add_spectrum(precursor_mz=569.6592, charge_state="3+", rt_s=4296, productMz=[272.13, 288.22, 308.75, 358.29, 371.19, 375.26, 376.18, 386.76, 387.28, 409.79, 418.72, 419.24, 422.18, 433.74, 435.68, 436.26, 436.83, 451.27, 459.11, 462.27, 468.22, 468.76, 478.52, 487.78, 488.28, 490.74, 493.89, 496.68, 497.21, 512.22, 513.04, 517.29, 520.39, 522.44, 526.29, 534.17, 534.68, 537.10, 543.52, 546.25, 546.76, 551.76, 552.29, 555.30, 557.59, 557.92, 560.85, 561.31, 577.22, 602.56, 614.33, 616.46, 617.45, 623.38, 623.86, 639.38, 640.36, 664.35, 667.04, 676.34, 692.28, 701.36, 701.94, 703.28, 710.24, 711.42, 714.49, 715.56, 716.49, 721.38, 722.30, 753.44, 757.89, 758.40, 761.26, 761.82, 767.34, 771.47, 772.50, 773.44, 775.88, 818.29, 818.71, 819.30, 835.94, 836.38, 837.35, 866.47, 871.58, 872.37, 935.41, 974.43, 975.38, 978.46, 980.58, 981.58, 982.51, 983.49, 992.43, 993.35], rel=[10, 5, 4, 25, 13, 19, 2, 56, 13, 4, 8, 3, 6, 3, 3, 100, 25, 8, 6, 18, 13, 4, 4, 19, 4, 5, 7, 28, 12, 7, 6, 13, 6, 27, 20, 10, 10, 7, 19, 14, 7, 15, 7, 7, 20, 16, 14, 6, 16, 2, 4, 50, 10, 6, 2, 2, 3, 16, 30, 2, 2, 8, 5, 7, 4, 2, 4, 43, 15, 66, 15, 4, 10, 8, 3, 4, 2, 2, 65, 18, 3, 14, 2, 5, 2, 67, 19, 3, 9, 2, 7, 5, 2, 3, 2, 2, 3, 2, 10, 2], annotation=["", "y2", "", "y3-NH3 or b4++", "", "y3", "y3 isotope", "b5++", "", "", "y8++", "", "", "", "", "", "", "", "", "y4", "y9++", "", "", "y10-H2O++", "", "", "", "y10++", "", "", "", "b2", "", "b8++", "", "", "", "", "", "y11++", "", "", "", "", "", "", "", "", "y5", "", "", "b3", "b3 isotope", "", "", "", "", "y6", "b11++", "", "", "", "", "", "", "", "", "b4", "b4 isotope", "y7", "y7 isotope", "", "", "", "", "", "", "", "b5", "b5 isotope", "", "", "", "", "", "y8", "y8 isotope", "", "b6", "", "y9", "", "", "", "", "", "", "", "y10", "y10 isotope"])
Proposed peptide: [TMTpro]-VIVVGVDGSDSSLR (near certain, 99%)
Monoisotopic mass: 1705.9535 Da
Precursor mass error: +1.3 ppm
Bonds covered: 11 of 13
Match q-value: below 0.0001
Source protein: UspA domain-containing protein (KY5_7413c, A0A291QL49)
Position in protein: 18-31

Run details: Sample organism: Streptomyces formicae. The sample: material: whole-cell biomass; medium: SFM agar; time: 5 days growth. Protein digestion was performed with trypsin. Fragmentation: CID; instrument: Orbitrap Eclipse. Low-resolution MS/MS; allow 0.5 m/z on fragment masses.